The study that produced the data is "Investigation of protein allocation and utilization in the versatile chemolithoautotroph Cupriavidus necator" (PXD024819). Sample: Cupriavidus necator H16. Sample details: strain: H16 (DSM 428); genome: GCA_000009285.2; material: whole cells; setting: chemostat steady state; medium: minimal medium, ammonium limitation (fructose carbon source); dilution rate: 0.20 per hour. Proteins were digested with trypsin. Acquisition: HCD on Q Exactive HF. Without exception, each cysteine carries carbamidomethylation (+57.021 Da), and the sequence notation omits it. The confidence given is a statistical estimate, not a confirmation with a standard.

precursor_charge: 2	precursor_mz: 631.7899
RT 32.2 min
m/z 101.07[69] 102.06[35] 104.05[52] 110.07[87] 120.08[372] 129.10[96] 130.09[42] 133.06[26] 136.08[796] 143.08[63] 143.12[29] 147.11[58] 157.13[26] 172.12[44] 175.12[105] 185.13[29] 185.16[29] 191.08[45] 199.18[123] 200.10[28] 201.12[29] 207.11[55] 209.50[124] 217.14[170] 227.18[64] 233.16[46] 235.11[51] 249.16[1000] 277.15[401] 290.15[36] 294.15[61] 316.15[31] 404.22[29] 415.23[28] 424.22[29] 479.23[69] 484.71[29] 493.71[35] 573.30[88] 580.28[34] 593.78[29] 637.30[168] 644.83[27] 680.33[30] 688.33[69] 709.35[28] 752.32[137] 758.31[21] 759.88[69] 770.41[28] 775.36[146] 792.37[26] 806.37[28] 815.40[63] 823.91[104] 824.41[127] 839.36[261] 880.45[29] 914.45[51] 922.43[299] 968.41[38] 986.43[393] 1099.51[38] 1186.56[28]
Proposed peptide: YLFSDGTGQM[+15.9949]K (0.99)
Precursor mass error: +0.3 ppm
Bond coverage: 9 of 10
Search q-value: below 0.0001
Species: Cupriavidus necator
Order not shown by the fragments: G8-Q9
Fragment annotation:
101.07 immonium Q
104.05 immonium M
120.08 immonium F
129.10 y1-H2O
130.09 y1-NH3
136.08 immonium Y
147.11 y1
207.11 int. FS-CO
235.11 int. FS
249.16 a2
277.15 b2
294.15 y2
415.23 y4-CH4SO
424.22 b3
479.23 y4
484.71 y9-H2O^2+
493.71 y9^2+
573.30 y6-CH4SO
580.28 y5
637.30 y6
688.33 y7-CH4SO
752.32 y7
775.36 y8-CH4SO
839.36 y8
922.43 y9-CH4SO
968.41 y9-H2O
986.43 y9
1099.51 y10